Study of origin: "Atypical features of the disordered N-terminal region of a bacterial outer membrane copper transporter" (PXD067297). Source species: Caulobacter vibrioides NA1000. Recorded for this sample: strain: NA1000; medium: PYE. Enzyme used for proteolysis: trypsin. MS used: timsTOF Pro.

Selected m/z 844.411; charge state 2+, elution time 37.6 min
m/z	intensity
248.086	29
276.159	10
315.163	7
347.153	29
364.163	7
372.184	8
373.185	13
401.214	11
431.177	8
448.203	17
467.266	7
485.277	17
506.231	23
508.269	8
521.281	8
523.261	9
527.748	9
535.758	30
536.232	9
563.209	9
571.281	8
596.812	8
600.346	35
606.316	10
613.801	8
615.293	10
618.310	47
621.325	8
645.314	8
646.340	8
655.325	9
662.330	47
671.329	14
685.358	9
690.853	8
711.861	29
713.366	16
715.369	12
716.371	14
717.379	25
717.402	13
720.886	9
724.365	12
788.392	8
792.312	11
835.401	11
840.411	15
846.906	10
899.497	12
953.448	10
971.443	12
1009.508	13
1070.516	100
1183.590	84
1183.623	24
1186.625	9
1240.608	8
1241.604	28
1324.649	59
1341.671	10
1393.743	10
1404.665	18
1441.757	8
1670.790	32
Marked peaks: {"248.09": "y2", "347.15": "y3", "448.20": "y4", "618.31": "y6", "717.38": "y7", "401.21": "b4", "971.44": "b9", "1070.52": "b10", "535.76": "b10 2+", "1183.59": "b11", "1240.61": "b12", "1341.67": "b13", "671.33": "b13 2+", "431.18": "y4-NH3", "621.33": "b6-H2O", "953.45": "b9-H2O", "1324.65": "b13-NH3", "662.33": "b13-H2O 2+", "711.86": "b14-H2O 2+", "835.40": "parent-H2O 2+", "315.16": "int TVN", "372.18": "int GTVN"}
Suggested sequence: MVAVTHMSNVLGTVND 80%
Observed mass: 1686.807 Da